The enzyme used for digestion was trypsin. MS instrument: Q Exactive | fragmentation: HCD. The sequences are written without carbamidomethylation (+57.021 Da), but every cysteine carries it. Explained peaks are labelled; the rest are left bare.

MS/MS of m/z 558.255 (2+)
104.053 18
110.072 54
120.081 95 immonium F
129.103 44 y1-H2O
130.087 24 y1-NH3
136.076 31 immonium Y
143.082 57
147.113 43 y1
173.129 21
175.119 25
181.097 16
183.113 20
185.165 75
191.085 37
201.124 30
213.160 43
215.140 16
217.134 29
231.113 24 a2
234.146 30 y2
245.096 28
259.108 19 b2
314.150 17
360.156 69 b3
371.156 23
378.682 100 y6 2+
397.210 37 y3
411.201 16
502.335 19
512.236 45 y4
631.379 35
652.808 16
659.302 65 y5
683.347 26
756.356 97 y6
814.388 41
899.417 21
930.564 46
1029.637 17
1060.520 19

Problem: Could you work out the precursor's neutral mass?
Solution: From (m/z − 1.00728) × 2 we get 1114.495 Da.

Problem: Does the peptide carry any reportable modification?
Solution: Yes. Modification entry: cyclisation to pyroglutamate on the N-terminus.

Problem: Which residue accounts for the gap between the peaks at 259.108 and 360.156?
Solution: The separation is 101.048, consistent with threonine (T) at residue mass 101.048.

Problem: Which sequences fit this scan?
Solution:
1) [-17.0265]-QFTPFDYSK (almost certain)

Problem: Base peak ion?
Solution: The peak at m/z 378.682 is the ion y6 2+, which here means the last 6 residues (PFDYSK), charge 2+.